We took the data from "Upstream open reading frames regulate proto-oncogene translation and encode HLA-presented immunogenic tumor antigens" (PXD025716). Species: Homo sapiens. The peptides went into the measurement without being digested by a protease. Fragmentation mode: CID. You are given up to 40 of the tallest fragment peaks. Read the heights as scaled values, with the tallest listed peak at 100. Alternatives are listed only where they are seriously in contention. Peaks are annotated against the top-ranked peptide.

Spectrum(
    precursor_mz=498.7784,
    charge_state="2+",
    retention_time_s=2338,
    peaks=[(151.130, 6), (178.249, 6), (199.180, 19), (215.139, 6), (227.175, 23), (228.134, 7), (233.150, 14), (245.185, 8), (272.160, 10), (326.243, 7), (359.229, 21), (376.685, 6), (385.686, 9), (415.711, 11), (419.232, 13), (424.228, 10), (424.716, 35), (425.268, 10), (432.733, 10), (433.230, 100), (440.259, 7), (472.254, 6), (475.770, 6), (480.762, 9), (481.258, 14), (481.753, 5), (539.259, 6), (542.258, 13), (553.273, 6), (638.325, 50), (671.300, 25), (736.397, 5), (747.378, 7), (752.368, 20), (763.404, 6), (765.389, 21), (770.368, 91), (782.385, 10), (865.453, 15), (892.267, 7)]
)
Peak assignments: 245.185: y2, 359.229: y3, 539.259: b5, 638.325: b6, 752.368: b7, 376.685: b7²⁺, 865.453: b8, 433.230: b8²⁺, 227.175: y2-H2O, 424.228: b8-H2O²⁺, 424.716: b8-NH3²⁺, 228.134: int. NL
Peptide matches:
  THTQAVNLL, probability 95%
Mass error: +2.3 ppm
Explained intensity: 46%
Bond coverage: 4 of 8
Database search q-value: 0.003
Source protein: Multiple PDZ domain protein (MPDZ, O75970)
Taxon: Homo sapiens
Neutral mass: 995.542 Da